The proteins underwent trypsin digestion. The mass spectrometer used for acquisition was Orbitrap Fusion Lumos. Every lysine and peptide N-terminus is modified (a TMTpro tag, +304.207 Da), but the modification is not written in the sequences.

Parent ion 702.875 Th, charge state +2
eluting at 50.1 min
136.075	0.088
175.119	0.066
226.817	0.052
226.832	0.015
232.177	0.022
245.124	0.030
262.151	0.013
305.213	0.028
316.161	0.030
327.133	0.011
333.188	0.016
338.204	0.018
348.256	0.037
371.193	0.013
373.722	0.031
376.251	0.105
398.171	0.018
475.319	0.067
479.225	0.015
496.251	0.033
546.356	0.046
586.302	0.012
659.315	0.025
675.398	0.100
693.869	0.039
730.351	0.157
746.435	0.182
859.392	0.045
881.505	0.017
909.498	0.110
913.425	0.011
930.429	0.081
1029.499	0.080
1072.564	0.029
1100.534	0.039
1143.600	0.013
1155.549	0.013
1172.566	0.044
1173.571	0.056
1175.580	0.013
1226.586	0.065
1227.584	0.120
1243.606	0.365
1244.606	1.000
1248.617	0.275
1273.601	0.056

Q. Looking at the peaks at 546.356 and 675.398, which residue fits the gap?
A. A residue mass of 129.043, that of glutamate (E), matches the observed gap of 129.042.

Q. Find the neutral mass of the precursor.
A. Evaluating 2 × (m/z − 1.00728) gives 1403.735 Da.

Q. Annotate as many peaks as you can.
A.
175.12  y1 +R
262.15  y2 +S
333.19  y3 +A
496.25  y4 +Y
659.32  y5 +Y
730.35  y6 +A
859.39  y7 +E
930.43  y8 +A
1029.50  y9 +V
376.25  b1 +A
475.32  b2 +V
546.36  b3 +A
675.40  b4 +E
746.44  b5 +A
909.50  b6 +Y
1072.56  b7 +Y
1143.60  b8 +A
245.12  y2-NH3
316.16  y3-NH3
479.23  y4-NH3
348.26  a1
881.51  a6
693.87  precursor-H2O^2
371.19  internal VAEA
398.17  internal AYY
136.08  immonium Y
305.21  tag ion

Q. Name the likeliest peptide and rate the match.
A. AVAEAYYASR
How sure: very strong

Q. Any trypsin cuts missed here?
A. Zero missed sites.

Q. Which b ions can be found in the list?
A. b1, b2, b3, b4, b5, b6, b7 and b8.

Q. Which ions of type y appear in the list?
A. y1, y2, y3, y4, y5, y6, y7, y8 and y9.

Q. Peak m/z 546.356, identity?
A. Ion: b3. m/z: 546.356. Corresponds to the first 3 residues (AVA), charge 1+.